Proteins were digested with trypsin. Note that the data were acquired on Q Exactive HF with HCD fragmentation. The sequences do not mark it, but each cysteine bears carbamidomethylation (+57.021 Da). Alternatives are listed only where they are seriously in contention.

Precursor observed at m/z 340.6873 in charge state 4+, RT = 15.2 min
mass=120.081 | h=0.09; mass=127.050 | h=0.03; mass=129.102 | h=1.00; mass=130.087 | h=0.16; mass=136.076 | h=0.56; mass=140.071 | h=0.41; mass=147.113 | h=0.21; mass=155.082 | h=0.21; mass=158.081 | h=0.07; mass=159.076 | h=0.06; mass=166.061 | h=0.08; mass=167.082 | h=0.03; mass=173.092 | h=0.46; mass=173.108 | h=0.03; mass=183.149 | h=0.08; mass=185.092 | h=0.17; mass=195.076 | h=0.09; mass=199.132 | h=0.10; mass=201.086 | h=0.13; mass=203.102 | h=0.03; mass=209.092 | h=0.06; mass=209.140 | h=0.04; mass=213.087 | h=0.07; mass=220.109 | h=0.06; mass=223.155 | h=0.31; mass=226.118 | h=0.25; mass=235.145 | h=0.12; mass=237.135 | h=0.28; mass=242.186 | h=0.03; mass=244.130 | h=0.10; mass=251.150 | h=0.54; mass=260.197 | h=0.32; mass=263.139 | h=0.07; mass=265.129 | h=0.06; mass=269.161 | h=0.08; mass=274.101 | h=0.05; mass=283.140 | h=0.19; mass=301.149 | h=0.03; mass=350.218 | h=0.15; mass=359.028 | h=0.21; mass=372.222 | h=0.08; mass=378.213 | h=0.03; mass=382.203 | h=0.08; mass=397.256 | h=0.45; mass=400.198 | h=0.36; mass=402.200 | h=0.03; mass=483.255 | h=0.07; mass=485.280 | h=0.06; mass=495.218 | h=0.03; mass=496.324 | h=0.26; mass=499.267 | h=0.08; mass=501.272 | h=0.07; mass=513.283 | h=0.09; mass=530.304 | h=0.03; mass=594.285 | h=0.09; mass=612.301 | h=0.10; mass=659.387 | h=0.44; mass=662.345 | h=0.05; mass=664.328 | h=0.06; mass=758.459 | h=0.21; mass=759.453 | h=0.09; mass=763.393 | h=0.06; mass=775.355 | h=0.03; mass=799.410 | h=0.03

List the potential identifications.
AETGDKVYVHLK
Match confidence: near certain, 99%

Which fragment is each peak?
- y1, 147.113
- y2, 260.197
- y3, 397.256
- y3 2+, 199.132
- y4, 496.324
- y5, 659.387
- y6, 758.459
- b2, 201.086
- y1-H2O, 129.102
- y1-NH3, 130.087
- y2-H2O, 242.186
- a2, 173.092
- internal TGD, 274.101
- internal GDK, 301.149
- internal VHL, 350.218
- internal YVH, 400.198
- internal TGDK, 402.200
- internal VYVH, 499.267
- internal YVHL, 513.283
- imm. Y, 136.076

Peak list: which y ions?
y1, y2, y3, y4, y5 and y6.

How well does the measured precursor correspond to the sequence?
Using the theoretical m/z of 340.6871, one obtains an error of +0.5 ppm.

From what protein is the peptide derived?
Ceruloplasmin (CP, P00450), residues 99 to 110.

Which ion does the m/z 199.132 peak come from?
Peak at m/z 199.132, assigned y3 2+: the last 3 residues (HLK), charge 2+.